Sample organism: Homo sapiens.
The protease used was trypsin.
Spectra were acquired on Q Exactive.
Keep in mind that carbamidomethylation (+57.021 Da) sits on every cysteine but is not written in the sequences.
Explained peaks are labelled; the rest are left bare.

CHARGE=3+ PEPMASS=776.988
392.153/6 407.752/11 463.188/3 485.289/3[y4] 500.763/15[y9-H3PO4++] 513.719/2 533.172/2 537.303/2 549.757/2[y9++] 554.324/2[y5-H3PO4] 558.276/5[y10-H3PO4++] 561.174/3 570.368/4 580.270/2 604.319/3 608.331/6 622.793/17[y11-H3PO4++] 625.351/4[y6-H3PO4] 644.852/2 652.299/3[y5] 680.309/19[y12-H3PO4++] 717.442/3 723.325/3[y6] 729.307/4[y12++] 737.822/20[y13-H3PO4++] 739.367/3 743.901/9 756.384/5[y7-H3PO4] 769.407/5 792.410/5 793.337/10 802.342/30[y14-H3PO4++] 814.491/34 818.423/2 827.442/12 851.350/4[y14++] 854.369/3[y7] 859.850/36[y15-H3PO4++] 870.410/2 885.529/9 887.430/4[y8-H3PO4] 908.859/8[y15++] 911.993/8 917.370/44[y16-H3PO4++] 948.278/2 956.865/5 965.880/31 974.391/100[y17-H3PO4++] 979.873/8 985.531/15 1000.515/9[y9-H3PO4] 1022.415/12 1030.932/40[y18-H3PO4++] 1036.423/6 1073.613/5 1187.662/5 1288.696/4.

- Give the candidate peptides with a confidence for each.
  GIINDDEDDEDLMMAS[+79.9663]GRPR
Probability correct: 99%

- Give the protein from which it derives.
  WD repeat and HMG-box DNA-binding protein 1 (WDHD1, O75717), residues 352 to 371.

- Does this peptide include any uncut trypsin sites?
  No missed sites.

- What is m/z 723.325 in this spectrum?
  Identity of m/z 723.325: y6 - the last 6 residues (ASGRPR), charge 1+.

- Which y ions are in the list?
  y4, y5, y6, y7, y9, y12, y14 and y15.